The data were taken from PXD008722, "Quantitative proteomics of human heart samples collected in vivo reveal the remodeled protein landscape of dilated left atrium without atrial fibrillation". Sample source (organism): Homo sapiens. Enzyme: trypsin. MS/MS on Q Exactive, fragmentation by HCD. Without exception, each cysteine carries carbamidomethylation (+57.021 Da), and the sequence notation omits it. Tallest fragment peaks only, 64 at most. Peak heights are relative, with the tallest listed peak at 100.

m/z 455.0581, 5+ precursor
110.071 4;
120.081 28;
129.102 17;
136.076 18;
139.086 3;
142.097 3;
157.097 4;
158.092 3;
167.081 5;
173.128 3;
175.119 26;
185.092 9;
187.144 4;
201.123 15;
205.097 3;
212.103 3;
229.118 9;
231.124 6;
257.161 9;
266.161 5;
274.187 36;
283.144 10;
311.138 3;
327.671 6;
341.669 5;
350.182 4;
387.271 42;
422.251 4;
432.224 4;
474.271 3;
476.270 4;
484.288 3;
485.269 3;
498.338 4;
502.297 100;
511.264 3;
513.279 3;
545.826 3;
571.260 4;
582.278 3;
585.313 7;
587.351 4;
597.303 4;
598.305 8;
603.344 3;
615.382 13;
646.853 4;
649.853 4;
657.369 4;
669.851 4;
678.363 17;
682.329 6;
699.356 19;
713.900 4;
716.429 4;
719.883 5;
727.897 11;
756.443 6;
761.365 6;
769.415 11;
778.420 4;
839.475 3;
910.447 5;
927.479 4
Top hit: KHGVYNPNKIFGVTTLDIVR (0.99)
PTMs: none | Monoisotopic mass: 2270.2535 Da | Precursor error: +0.3 ppm | Bonds covered: 14 of 19 | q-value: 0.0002 | Protein: Malate dehydrogenase, mitochondrial (MDH2, P40926) | Location: 157-176 | Measured neutral mass: 2270.254 Da | Order taken from the database: K1-H2, G3-V4, P7-N8, K9-F11
Annotation:
175.119: y1+
274.187: y2+
387.271: y3+
502.297: y4+
615.382: y5+
716.429: y6+
266.161: b2+
422.251: b4+
585.313: b5+
699.356: b6+
350.182: b6++
910.447: b8+
649.853: b11++
678.363: b12++
727.897: b13++
778.420: b14++
158.092: y1-NH3+
257.161: y2-NH3+
484.288: y4-H2O+
485.269: y4-NH3+
682.329: b6-NH3+
341.669: b6-NH3++
511.264: b9-NH3++
669.851: b12-NH3++
769.415: b14-H2O++
129.102: internal GV-CO
157.097: internal GV
173.128: internal VT-CO
201.123: internal VT
205.097: internal FG
212.103: internal NP
229.118: internal LD
657.369: internal PNKIFG
110.071: imm H
120.081: imm F
136.076: imm Y